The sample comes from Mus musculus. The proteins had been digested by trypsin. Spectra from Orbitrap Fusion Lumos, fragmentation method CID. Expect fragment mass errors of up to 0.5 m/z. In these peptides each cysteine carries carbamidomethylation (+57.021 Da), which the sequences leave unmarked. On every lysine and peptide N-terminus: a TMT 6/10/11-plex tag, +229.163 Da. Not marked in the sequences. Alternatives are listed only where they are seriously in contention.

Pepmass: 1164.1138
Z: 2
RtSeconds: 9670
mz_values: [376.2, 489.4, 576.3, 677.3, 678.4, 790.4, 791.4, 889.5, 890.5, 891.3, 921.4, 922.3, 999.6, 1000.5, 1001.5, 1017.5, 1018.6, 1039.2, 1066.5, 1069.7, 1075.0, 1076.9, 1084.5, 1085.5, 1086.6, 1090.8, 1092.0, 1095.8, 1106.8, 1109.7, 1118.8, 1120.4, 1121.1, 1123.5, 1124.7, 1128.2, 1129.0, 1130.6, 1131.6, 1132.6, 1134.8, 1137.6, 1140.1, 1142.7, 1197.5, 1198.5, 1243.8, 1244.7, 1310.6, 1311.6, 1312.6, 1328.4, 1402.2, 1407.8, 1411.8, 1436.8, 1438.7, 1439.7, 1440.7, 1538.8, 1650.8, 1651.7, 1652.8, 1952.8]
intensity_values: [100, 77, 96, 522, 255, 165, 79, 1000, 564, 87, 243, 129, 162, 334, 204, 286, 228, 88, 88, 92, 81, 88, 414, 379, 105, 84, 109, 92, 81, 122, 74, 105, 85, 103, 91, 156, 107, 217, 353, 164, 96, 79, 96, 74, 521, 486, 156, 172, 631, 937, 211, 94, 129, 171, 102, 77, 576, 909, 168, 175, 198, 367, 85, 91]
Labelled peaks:
y1 +K: 376.2
y2 +I: 489.4
y3 +S: 576.3
y4 +T: 677.3
y6 +PD: 889.5
y7 +Q: 1017.5
y8 +I: 1130.6
y9 +L: 1243.8
b6: 790.4
b7 +M: 921.4
b8 +Y: 1084.5
b9 +L: 1197.5
b10 +I: 1310.6
b11 +Q: 1438.7
b13 +PD: 1650.8
y7-NH3: 1000.5
y4 iso1: 678.4
b6 iso1: 791.4
y6 iso1: 890.5
b7 iso1: 922.3
y7-NH3 iso1: 1001.5
y7 iso1: 1018.6
b9 iso1: 1198.5
Assignment: GGETSEMYLIQPDTSIK
Confidence in the match: secure
PTMs: only the fixed ones
Chemical formula: C96[13C]8H169N21[15N]2O34S
Monoisotopic mass: 2326.2132 Da
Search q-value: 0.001
Protein: Fibrinogen beta chain (Fgb, Q8K0E8)
Location: 238-254
Taxon: Mus musculus
Observed mass: 2326.213 Da